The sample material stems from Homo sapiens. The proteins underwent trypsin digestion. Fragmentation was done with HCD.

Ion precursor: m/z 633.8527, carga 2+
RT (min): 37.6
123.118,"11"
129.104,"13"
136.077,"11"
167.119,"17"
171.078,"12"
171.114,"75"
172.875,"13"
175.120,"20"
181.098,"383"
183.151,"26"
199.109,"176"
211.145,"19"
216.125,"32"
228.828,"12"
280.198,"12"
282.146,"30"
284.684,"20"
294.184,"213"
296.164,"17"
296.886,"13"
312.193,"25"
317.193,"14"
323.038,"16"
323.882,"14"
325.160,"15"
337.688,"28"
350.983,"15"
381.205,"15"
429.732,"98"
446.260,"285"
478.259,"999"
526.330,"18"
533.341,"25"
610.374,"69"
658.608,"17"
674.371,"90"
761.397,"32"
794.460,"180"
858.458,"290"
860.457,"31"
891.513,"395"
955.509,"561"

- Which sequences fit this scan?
  PTLPPSPLM(ox)AAR (confident, 99%)

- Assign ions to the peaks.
  a2 at 171.114, y1 at 175.120, b2-18 at 181.098, internal-LP-28 at 183.151, b2 at 199.109, internal-LP at 211.145, internal-PPS at 282.146, b3-18 at 294.184, b3 at 312.193, y3 at 317.193, y6^2 at 337.688, y7^2 at 381.205, y8^2 at 429.732, y9-64^2 at 446.260, y9^2 at 478.259, y6-64 at 610.374, y6 at 674.371, y7 at 761.397, y8-64 at 794.460, y8 at 858.458, y9-64 at 891.513, y9 at 955.509

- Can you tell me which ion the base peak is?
  You are looking at y9^2 at m/z 478.259, which corresponds to the last 9 residues (PPSPLMAAR), charge 2+.

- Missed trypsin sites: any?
  It has none.

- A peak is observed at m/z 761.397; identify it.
  The peak at m/z 761.397 is y7: the last 7 residues (SPLMAAR), charge 1+.